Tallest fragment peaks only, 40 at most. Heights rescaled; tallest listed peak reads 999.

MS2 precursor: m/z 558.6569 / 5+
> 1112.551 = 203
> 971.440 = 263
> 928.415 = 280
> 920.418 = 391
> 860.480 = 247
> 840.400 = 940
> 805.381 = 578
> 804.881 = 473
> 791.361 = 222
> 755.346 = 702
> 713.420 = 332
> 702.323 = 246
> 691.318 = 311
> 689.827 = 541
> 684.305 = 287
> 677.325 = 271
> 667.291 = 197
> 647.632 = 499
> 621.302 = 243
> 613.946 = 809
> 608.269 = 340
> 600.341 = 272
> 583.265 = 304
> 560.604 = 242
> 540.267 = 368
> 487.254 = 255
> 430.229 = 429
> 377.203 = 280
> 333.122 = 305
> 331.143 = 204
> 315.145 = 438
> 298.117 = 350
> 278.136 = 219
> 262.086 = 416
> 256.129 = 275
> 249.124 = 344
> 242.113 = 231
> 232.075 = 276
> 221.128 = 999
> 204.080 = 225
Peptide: WQQGTTFTC(+71.04)GVMHEALHNHYTQ(+0.98)K
Match probability: 98%
Close rivals: none in contention
Mods: propionamide on C9 and deamidation on Q22; Formula: C122H177N35O37S2; Monoisotopic mass: 2788.2486 Da; Precursor error: -0.2 ppm; Backbone bonds with an ion: 14 of 22; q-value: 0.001; Order not fixed by the main ion series: W1-Q2, Q3-T6, C9-G10, A15-L16, T21-K23
Fragment annotation: {"204.080": "internal C(+71.04)G-CO", "221.128": "internal TF-CO", "232.075": "internal C(+71.04)G", "249.124": "internal TF", "298.117": "b(2)-NH3", "315.145": "b(2)", "331.143": "internal C(+71.04)GV", "333.122": "internal TC(+71.04)G", "377.203": "y(3)", "540.267": "y(4)", "583.265": "b(5)-H2O", "613.946": "y(15) 3+", "621.302": "y(10) 2+", "647.632": "y(16) 3+", "677.325": "y(5)", "684.305": "b(6)-H2O", "689.827": "y(11) 2+", "702.323": "b(6)", "755.346": "y(12) 2+", "791.361": "y(6)", "804.881": "y(13) 2+", "805.381": "y(13) 2+ isotope", "920.418": "y(15) 2+", "928.415": "y(7)", "1112.551": "y(9)"}

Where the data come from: Digestion enzyme: trypsin. Acquisition: HCD on Orbitrap Exploris 240.